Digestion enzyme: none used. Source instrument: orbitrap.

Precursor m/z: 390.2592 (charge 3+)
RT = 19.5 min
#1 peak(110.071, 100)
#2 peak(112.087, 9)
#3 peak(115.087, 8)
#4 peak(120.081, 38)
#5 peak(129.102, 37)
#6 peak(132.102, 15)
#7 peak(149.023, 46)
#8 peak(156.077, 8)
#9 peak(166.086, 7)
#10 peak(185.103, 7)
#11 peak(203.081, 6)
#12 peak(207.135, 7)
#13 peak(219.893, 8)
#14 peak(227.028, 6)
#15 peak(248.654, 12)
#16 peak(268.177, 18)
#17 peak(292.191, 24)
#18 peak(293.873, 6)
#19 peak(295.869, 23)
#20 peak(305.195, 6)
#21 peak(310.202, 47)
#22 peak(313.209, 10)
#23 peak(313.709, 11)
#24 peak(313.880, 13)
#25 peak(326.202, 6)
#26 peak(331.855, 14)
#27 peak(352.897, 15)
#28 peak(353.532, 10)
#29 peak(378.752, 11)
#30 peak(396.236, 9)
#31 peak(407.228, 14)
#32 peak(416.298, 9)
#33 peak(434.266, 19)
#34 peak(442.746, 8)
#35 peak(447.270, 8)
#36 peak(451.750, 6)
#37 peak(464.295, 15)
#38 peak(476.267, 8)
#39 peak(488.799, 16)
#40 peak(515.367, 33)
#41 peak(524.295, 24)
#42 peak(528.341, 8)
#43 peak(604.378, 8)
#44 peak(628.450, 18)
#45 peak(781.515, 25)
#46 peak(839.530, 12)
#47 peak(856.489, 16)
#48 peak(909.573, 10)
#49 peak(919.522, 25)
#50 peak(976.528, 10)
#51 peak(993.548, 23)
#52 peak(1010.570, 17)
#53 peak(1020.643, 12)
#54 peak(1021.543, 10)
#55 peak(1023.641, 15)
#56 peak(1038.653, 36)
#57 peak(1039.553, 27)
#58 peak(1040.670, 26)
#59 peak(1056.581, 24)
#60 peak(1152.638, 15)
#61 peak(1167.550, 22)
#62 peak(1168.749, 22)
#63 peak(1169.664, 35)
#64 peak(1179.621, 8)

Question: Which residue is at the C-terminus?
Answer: Leucine or isoleucine (L/I).

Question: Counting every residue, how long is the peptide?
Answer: A total of 9 residues.

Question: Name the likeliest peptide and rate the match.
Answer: KRQQLVRKI
Probability: 99%
Other candidates: none in contention

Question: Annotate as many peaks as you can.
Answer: 112.087 (Imm-R-NH3); 132.102 (y_1); 207.135 (b_3++); 268.177 (b_2-NH3); 396.236 (b_3-NH3); 416.298 (y_3); 515.367 (y_4); 524.295 (b_4-NH3); 628.450 (y_5); 909.573 (b_7); 1020.643 (b_8-NH3); 1023.641 (y_8-NH3); 1040.670 (y_8)